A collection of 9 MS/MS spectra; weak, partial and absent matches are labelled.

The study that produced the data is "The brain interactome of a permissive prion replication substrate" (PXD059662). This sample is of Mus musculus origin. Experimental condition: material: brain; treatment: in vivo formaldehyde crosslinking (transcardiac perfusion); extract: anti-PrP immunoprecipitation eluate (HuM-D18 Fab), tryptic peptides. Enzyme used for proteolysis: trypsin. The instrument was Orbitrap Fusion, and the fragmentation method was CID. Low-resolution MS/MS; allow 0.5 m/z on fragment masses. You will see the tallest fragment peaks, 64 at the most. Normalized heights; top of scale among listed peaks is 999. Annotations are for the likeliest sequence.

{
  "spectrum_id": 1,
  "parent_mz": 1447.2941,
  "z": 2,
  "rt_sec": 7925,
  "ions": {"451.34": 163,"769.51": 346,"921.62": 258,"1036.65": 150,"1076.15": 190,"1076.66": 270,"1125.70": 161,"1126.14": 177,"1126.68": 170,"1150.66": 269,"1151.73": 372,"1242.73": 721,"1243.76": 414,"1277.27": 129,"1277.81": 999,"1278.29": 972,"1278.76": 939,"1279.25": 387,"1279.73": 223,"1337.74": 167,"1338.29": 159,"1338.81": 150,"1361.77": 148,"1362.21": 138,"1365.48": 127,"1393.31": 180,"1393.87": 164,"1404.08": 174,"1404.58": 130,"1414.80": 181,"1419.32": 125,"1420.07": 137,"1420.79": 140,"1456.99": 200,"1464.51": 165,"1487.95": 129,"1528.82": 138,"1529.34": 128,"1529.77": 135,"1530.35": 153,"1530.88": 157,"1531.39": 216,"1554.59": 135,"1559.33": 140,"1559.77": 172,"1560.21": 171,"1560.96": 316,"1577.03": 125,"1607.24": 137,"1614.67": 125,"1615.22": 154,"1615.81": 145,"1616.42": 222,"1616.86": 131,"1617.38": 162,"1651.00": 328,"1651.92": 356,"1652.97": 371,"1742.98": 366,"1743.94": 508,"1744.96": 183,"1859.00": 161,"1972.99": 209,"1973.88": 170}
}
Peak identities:
ion	m/z
y1	451.34
b4	769.51
y5	921.62
y6	1036.65
y7	1151.73
b8	1242.73
b8 iso1	1243.76
y9-H2O	1361.77
y12	1651.92
y12 iso1	1652.97
b13	1742.98
b15	1972.99
b15 iso1	1973.88
Best candidate: [+304.2054]-IITHPNFN[+0.9840]GNTLDN[+0.9840]DIMLIK[+304.2054] (25%); else [+304.2054]-IITHPNFN[+0.9840]GNTLDNDIMLIK[+304.2054] with an M+1 precursor (25%); else [+304.2054]-IITHPNFN[+0.9840]GN[+0.9840]TLDNDIMLIK[+304.2054] (20%); else something else (30%)

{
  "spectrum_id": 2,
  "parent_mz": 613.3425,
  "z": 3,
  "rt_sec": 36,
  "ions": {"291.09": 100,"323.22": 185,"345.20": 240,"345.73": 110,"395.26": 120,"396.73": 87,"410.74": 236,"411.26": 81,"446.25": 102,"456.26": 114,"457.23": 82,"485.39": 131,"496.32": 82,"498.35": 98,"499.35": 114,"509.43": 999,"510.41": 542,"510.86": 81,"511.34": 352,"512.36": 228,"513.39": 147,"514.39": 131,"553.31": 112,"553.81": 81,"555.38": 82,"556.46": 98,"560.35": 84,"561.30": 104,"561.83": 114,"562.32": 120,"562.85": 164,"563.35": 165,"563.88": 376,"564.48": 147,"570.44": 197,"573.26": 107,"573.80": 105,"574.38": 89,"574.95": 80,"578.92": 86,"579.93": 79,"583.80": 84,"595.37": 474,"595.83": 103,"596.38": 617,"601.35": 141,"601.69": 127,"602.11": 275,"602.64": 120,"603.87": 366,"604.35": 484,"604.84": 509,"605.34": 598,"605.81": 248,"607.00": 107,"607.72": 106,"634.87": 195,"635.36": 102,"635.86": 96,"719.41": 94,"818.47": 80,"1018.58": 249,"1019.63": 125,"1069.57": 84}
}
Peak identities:
ion	m/z
b4++	410.74
y9++	509.43
b6++	510.86
b2-NH3	553.31
b7++	560.35
b2	570.44
b8++	603.87
y11++	634.87
y6	719.41
y7	818.47
y9	1018.58
y9 iso1	1019.63
Best candidate: HK[+304.2054]HIAEVSQEVTR (95%)

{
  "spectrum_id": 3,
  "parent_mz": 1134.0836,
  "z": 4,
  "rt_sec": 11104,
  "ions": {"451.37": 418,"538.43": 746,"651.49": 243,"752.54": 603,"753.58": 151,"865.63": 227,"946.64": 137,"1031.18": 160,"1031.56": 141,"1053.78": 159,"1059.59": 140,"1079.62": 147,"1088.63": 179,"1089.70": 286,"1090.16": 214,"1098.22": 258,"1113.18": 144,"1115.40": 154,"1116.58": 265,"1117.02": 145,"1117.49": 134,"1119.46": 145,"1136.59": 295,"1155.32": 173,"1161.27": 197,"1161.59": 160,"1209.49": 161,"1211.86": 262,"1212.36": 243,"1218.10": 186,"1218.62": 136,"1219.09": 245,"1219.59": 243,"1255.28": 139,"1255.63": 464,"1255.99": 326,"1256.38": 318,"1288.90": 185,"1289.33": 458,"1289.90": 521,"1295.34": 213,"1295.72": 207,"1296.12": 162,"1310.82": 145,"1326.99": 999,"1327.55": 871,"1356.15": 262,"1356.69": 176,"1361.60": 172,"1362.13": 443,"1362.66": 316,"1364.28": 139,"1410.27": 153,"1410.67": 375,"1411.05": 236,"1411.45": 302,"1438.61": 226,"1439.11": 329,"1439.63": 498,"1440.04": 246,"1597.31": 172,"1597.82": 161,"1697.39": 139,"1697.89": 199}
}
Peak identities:
ion	m/z
y1	451.37
y2	538.43
y3	651.49
y4	752.54
y4 iso1	753.58
y5	865.63
b6	946.64
y7	1053.78
y17-H2O++	1212.36
b20++	1364.28
b24++	1597.31
b26++	1697.39
Best candidate: [+304.2054]-VDN[+0.9840]ALQSGNSQESVTEQDSK[+304.2054]DSTYSLSSTLTLSK[+304.2054] (25%); else [+304.2054]-VDNALQ[+0.9840]SGNSQESVTEQDSK[+304.2054]DSTYSLSSTLTLSK[+304.2054] (25%); else [+304.2054]-VDNALQSGN[+0.9840]SQESVTEQDSK[+304.2054]DSTYSLSSTLTLSK[+304.2054] (10%); else [+304.2054]-VDNALQSGNSQ[+0.9840]ESVTEQDSK[+304.2054]DSTYSLSSTLTLSK[+304.2054] (10%); else something else (30%)

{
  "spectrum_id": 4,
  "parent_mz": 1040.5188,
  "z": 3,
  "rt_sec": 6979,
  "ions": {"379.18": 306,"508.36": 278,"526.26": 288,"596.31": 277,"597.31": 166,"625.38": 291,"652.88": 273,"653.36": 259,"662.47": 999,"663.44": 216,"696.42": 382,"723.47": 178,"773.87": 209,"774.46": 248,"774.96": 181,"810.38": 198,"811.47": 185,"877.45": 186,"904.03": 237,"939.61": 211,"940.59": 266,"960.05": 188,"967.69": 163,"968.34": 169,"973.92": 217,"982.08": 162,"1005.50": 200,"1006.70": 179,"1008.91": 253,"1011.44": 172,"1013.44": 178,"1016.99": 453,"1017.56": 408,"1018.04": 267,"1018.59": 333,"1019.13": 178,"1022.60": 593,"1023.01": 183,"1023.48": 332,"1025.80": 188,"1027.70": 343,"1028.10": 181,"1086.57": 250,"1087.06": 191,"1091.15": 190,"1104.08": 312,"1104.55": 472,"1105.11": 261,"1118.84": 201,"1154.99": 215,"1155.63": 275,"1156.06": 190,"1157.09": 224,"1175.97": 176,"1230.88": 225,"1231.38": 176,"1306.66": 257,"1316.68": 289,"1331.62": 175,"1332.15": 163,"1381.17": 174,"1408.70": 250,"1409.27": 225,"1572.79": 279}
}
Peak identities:
ion	m/z
y2	508.36
b7++	596.31
b8++	652.88
y5	723.47
b10++	773.87
y6	810.38
y7	939.61
b5	940.59
b14++	960.05
b15++	1017.56
y8	1086.57
b17++	1155.63
b21++	1306.66
Best candidate: [+304.2054]-EIETYHNLLEGGQ[+0.9840]EDFESSGAGK[+304.2054] (40%); else [+304.2054]-EIETYHN[+0.9840]LLEGGQEDFESSGAGK[+304.2054] (25%); else [+304.2054]-EIETYHNLLEGGQEDFESSGAGK[+304.2054] with an M+1 precursor (15%); else something else (20%)

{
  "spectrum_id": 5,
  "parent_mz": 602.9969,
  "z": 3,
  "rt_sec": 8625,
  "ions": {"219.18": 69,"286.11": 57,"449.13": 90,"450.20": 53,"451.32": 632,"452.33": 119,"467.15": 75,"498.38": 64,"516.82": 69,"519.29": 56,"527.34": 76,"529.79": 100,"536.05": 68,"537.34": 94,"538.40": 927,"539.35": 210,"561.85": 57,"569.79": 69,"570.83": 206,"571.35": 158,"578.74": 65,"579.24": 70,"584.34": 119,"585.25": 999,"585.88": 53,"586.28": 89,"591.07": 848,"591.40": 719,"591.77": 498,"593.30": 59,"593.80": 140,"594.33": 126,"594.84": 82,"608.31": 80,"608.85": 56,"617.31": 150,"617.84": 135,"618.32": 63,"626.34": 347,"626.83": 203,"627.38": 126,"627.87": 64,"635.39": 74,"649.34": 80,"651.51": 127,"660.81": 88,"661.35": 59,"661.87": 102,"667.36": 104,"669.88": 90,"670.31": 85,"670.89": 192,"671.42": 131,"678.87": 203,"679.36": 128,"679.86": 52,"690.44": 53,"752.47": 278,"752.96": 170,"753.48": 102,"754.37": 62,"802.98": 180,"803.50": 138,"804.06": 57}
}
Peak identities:
ion	m/z
b3-H2O	286.11
y1	451.32
y1 iso1	452.33
b4	467.15
y7++	527.34
y2	538.40
y2 iso1	539.35
b11-H2O++	569.79
y8++	570.83
b12-H2O++	626.34
b12++	635.39
b6-H2O	649.34
y3	651.51
b6	667.36
b13-H2O++	669.88
y10++	670.89
b13++	678.87
y4 or y11++	752.47
y12++	802.98
Best candidate: DSTYSLSSTLTLSK[+304.2054] (99%)

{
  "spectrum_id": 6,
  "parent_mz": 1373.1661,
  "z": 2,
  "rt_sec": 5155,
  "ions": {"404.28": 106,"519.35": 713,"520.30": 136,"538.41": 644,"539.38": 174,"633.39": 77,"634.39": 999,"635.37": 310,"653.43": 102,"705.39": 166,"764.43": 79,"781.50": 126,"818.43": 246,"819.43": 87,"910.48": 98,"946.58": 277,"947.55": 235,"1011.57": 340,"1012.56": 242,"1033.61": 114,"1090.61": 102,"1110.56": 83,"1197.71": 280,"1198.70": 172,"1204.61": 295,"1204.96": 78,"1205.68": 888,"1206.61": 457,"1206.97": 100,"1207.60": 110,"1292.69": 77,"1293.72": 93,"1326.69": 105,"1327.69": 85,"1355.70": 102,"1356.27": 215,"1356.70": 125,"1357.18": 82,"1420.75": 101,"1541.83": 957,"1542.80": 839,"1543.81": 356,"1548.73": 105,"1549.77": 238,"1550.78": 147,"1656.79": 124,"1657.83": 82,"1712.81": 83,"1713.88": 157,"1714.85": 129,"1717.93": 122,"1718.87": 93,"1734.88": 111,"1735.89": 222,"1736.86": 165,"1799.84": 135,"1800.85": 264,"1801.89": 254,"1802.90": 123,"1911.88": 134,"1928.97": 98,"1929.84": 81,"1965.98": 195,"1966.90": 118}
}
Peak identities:
ion	m/z
b1	404.28
b2	519.35
b2 iso1	520.30
y2	538.41
y2 iso1	539.38
b3	634.39
b3 iso1	635.37
y3	653.43
b4	705.39
y4-NH3	764.43
y4	781.50
b5	818.43
b5 iso1	819.43
y5	910.48
b6	946.58
y6	1011.57
y6 iso1	1012.56
b7	1033.61
b8	1090.61
y7	1110.56
y8	1197.71
y8 iso1	1198.70
b9	1204.61
y9	1326.69
y9 iso1	1327.69
y11	1541.83
y11 iso1	1542.80
b12	1548.73
y13	1712.81
b14-NH3	1717.93
b14-NH3 iso1	1718.87
b14	1734.88
y14	1799.84
Best candidate: [+304.2054]-VDN[+0.9840]ALQSGNSQESVTEQDSK[+304.2054] (85%); else something else (15%)

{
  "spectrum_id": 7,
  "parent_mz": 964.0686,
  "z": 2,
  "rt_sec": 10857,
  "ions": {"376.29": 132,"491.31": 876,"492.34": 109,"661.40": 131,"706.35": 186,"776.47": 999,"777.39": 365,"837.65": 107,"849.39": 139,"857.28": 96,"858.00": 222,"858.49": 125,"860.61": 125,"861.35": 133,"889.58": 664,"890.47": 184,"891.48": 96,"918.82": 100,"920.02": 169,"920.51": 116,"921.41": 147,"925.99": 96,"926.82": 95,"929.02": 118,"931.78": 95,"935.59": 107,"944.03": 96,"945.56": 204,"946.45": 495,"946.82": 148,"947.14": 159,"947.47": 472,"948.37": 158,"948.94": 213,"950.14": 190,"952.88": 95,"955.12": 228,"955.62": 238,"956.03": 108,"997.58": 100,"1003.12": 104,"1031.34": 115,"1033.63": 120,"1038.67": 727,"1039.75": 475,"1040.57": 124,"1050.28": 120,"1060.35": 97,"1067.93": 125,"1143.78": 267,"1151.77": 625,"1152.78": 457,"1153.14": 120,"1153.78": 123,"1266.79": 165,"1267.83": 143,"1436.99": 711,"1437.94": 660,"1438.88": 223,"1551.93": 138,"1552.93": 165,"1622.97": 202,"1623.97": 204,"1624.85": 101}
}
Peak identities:
ion	m/z
b1	376.29
b2	491.31
b2 iso1	492.34
b4	661.40
b5	776.47
b5 iso1	777.39
b6	889.58
b6 iso1	890.47
prec-H2O++	955.12
y9	1038.67
y9 iso1	1039.75
y10	1151.77
y10 iso1	1152.78
y11	1266.79
y11 iso1	1267.83
y13	1436.99
y13 iso1	1437.94
y14	1551.93
y14 iso1	1552.93
b13-NH3	1622.97
b13-NH3 iso1	1623.97
Best candidate: [+304.2054]-ADGLDIPQLLEAVLR (45%); else something else (55%)

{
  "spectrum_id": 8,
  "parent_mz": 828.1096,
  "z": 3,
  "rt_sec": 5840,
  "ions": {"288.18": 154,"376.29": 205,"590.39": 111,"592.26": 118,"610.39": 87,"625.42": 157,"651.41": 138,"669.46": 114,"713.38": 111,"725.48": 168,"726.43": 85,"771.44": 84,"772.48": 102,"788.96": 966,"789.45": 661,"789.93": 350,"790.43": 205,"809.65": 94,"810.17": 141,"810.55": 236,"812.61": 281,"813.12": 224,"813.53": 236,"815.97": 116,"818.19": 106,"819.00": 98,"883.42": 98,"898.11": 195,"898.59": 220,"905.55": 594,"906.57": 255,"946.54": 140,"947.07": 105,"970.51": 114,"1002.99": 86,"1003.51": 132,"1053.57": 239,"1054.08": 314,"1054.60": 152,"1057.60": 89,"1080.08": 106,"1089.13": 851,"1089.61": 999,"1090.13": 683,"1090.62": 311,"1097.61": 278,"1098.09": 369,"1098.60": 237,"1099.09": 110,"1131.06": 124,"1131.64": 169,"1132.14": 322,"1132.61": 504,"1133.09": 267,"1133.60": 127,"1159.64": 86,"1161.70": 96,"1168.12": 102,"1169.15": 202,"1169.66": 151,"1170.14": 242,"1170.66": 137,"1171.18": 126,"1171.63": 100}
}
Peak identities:
ion	m/z
y2	288.18
b1	376.29
b3	590.39
b7++ or y15+++	669.46
b5-H2O	772.48
y11++	788.96
y6	812.61
y7	883.42
b6	905.55
b6 iso1	906.57
y14++	946.54
y8	970.51
y15++	1003.51
y16++	1053.57
y9	1057.60
b15++	1097.61
Best candidate: [+304.2054]-ATLTVDK[+304.2054]SSSATYMELR with an M+1 precursor (90%)

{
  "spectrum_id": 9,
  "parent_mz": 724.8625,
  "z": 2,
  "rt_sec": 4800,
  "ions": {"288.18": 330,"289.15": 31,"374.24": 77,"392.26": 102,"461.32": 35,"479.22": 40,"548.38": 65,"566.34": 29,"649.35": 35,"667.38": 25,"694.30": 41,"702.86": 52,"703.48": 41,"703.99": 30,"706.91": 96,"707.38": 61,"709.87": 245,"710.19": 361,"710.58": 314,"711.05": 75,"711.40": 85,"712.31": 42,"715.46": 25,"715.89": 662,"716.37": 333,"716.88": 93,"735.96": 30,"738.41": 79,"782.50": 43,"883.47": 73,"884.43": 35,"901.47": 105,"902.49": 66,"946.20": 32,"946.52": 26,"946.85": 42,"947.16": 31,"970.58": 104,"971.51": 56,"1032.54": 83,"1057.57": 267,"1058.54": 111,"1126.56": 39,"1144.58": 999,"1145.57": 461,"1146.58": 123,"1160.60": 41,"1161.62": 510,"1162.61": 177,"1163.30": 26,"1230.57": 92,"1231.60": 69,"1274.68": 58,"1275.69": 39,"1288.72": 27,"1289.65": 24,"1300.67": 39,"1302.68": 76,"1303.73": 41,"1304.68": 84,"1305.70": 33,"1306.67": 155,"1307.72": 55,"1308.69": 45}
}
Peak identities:
ion	m/z
y2	288.18
b1	392.26
b2-H2O	461.32
b2	479.22
b3	566.34
b4-H2O	649.35
b4	667.38
y5-NH3	694.30
y5	711.40
y5 iso1	712.31
prec-H2O++	715.89
b5	738.41
y6	782.50
b6	901.47
b6 iso1	902.49
y8	970.58
y8 iso1	971.51
b7	1032.54
y9	1057.57
y9 iso1	1058.54
b8-NH3	1144.58
b8-NH3 iso1	1145.57
b8	1161.62
b8 iso1	1162.61
b9	1274.68
b9 iso1	1275.69
Best candidate: [+304.2054]-SSSTAYMQ[+0.9840]LR (90%)